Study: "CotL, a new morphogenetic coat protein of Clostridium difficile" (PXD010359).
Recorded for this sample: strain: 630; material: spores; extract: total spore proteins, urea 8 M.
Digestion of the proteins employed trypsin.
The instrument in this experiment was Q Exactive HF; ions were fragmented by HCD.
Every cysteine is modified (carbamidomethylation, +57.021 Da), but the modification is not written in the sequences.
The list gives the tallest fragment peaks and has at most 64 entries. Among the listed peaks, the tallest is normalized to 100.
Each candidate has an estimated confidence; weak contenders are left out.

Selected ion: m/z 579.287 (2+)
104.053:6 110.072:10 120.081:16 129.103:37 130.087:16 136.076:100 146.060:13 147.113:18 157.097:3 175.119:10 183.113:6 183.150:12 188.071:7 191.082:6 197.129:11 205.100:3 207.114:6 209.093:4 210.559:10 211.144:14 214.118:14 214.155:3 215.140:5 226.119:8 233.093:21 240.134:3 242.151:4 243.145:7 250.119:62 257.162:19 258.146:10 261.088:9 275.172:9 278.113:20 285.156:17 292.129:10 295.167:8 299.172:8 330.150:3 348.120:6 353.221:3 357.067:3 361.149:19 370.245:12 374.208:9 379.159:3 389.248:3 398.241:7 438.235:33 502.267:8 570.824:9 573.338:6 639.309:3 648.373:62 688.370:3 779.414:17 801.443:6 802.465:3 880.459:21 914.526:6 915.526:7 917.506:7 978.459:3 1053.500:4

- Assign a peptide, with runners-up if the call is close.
  NYTMPIYQK
Confidence in the match: high

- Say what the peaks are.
  M immonium = 104.053 | y1-H2O = 129.103 | y1-NH3 = 130.087 | Y immonium = 136.076 | y1 = 147.113 | internal PI-CO = 183.150 | internal PI = 211.144 | a2 = 250.119 | y2-H2O = 257.162 | y2-NH3 = 258.146 | b2-NH3 = 261.088 | y2 = 275.172 | b2 = 278.113 | internal YQ = 292.129 | internal TMP = 330.150 | b3-H2O = 361.149 | internal PIY = 374.208 | b3 = 379.159 | y3 = 438.235 | internal PIYQ = 502.267 | y5 = 648.373 | y6 = 779.414 | y7 = 880.459

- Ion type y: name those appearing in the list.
  y1, y2, y3, y5, y6 and y7.